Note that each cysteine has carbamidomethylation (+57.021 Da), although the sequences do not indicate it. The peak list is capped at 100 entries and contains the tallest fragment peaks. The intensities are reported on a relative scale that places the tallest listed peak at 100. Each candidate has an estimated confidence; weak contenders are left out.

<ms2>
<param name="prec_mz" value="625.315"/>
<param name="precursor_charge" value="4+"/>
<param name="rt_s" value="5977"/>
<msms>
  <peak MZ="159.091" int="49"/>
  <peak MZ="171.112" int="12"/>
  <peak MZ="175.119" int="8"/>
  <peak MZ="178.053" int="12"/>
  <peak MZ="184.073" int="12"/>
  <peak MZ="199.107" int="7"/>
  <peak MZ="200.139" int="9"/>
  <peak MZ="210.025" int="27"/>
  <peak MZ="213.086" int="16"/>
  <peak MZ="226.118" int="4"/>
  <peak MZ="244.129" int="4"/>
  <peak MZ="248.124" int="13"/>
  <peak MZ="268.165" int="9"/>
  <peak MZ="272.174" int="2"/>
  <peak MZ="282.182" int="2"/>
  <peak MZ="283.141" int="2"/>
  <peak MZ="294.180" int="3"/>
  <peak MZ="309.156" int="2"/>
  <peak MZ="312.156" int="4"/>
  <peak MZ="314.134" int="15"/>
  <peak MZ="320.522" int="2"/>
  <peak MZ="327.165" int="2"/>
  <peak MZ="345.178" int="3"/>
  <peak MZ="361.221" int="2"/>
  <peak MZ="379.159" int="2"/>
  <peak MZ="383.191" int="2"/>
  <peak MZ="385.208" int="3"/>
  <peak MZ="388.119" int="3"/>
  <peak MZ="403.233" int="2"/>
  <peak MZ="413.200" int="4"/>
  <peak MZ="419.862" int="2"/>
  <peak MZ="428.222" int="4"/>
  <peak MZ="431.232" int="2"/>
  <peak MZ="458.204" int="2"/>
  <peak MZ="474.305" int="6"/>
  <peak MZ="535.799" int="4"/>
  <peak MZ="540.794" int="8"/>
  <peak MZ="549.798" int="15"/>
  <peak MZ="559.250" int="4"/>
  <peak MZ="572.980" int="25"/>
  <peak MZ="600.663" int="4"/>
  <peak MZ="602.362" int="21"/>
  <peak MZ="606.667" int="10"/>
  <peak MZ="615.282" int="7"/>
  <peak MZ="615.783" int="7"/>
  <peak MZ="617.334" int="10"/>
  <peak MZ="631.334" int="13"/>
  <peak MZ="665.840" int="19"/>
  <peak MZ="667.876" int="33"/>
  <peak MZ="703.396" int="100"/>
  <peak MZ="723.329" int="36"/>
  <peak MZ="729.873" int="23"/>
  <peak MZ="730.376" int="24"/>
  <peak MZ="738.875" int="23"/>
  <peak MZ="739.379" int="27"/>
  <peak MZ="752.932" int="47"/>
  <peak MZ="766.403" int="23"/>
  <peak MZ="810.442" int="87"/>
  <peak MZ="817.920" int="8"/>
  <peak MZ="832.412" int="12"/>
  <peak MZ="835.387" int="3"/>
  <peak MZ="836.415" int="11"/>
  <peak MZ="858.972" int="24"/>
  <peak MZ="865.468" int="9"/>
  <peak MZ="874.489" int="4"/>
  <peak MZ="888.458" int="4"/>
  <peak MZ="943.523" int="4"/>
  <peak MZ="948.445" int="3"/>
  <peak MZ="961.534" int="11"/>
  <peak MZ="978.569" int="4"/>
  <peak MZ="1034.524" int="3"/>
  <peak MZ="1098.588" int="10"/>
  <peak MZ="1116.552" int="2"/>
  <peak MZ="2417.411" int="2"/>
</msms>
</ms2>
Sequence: KPGLYTTISHYSQWIDKTMTQ, probability 90%
Modifications: none
Molecular formula: C113H172N28O34S
Explained intensity: 33%
Bond coverage: 9 of 20
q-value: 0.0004
Residues the ladder does not order: K1-I8, S12-Q13, D16-T18, T20-Q21
Peak assignments: {"imm(W)": 159.091, "y2": 248.124, "internal-PGL": 268.165, "internal-DKT-H2O": 327.165, "internal-DKT": 345.178, "y3": 379.159, "b10-H2O 2+": 540.794, "b10 2+": 549.798, "b11 2+": 631.334, "b12-H2O 2+": 665.840, "y6": 723.329, "b13-H2O 2+": 729.873, "b13-H2O 2+ isotope": 730.376, "b13 2+": 738.875, "b13 2+ isotope": 739.379, "y7": 836.415, "b8": 874.489, "b15 2+": 888.458, "b9-H2O": 943.523, "b9": 961.534, "b10": 1098.588}

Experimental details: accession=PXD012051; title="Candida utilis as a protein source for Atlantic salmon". The sample was obtained from Salmo salar. Recorded for this sample: material: blood plasma. Digestion protease: trypsin. Data acquired on Q Exactive.